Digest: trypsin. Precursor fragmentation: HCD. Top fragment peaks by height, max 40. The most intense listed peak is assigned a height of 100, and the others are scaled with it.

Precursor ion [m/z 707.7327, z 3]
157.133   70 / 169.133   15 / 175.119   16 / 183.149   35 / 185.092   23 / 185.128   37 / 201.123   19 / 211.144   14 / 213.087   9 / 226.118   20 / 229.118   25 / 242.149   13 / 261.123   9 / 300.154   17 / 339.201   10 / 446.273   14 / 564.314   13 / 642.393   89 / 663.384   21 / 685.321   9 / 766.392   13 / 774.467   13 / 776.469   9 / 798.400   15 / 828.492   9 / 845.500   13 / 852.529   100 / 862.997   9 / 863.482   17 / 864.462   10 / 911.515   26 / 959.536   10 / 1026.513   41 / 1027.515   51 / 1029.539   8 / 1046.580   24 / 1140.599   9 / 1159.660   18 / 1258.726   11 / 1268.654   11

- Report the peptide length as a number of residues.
  The peptide is 19 residues long.

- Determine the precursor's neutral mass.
  Result 2120.176 Da; calc: (m/z − 1.00728) × 3.

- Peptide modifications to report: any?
  No, none.

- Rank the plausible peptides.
  ALDPPQLQVISNAMNLLRK
Confidence: 99%

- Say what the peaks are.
  774.47	y6
845.50	y7 +A
959.54	y8 +N
1046.58	y9 +S
1159.66	y10 +I
1258.73	y11 +V
863.00	y15^2+
911.52	y16^2+ +P
185.13	b2 +AL
300.15	b3 +D
1029.54	y9-NH3
157.13	a2
339.20	int PQL
564.31	int PPQLQ
663.38	int PPQLQV

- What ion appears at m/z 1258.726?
  The peak at m/z 1258.726 comes from y11, that is, the last 11 residues (VISNAMNLLRK), charge 1+.

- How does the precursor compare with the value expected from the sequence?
  The m/z calculates to 707.7331, so the error is -0.6 ppm.